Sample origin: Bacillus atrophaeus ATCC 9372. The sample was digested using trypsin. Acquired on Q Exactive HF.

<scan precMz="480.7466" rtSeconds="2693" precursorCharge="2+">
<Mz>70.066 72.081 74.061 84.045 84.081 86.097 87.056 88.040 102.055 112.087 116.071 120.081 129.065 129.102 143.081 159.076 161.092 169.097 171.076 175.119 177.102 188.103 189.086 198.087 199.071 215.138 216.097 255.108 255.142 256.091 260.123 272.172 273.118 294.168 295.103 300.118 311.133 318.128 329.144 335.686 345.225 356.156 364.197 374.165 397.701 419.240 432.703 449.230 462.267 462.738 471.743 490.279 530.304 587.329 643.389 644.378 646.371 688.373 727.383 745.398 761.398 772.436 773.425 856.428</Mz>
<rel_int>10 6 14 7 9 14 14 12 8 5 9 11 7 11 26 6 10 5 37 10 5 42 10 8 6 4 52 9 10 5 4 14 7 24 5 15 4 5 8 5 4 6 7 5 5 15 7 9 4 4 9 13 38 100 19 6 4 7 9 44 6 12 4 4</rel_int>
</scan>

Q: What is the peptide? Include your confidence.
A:
  NTGTPAFPR, probability 99%

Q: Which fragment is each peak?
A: immonium P 70.07; immonium T 74.06; a1 87.06; immonium R-NH3 112.09; immonium F 120.08; int(TG) 159.08; int(PA) 169.10; y1 175.12; a2 188.10; b2-H2O 198.09; b2-NH3 199.07; b2 216.10; b3-H2O 255.11; y2-NH3 255.14; b3-NH3 256.09; int(TGT) 260.12; y2 272.17; b3 273.12; y5(2+) 294.17; y6-H2O(2+) 335.69; b4-H2O 356.16; y7-H2O(2+) 364.20; b4 374.17; y3 419.24; prec-H2O(2+) 471.74; y4 490.28; y5 587.33; y6 688.37; y7-H2O 727.38; y7 745.40
Likely co-fragmented peptide: STEIGQLGR, 2+, precursor 480.76. Ions: b2 189.09; b3 318.13; y3 345.23; y5 530.30; y6 643.39